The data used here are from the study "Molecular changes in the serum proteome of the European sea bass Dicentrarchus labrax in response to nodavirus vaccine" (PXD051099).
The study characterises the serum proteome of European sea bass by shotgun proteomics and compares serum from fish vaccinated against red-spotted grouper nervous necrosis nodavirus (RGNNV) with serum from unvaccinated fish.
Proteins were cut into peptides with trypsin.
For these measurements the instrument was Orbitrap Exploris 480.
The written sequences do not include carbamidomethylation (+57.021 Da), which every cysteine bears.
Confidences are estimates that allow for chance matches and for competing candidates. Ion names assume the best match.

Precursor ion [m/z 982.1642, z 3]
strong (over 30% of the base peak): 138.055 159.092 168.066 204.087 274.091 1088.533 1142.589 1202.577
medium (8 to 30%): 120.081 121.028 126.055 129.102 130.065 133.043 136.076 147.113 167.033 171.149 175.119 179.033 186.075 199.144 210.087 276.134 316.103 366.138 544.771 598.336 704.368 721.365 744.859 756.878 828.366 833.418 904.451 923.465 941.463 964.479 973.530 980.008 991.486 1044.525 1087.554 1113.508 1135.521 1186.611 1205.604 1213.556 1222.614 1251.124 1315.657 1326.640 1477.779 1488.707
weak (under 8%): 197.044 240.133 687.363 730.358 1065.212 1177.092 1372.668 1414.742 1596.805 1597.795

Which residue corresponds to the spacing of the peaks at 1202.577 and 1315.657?
The two peaks differ by 113.080; this matches leucine or isoleucine (L/I), residue mass 113.084.

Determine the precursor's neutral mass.
2943.471 Da = 3 × (m/z − 1.00728).

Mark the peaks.
175.119 y1 +R | 704.368 y7 | 833.418 y8 +E | 904.451 y9 +A | 991.486 y10 +S | 1088.533 y11 +P | 544.771 y11²⁺ | 1202.577 y12 +N | 1315.657 y13 +L | 1414.742 y14 +V | 1044.525 y20²⁺ | 199.144 b2 +VV | 1087.554 b10 | 1186.611 b11 +V | 730.358 b13²⁺ +WS | 941.463 b9-NH3 | 721.365 b13-H2O²⁺ | 756.878 b14-H2O²⁺ | 171.149 a2 | 159.092 immonium W

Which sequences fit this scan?
VVMDGVQKTEVWSAVLNPSAEGGSQTVR (confidence 0.99)

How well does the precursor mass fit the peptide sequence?
Referenced to the computed m/z of 982.1659, the error is -1.8 ppm.

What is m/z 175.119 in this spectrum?
Peak m/z 175.119 -> y1: the last residue (R), charge 1+.

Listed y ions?
y1, y7, y8, y9, y10, y11, y12, y13, y14 and y20.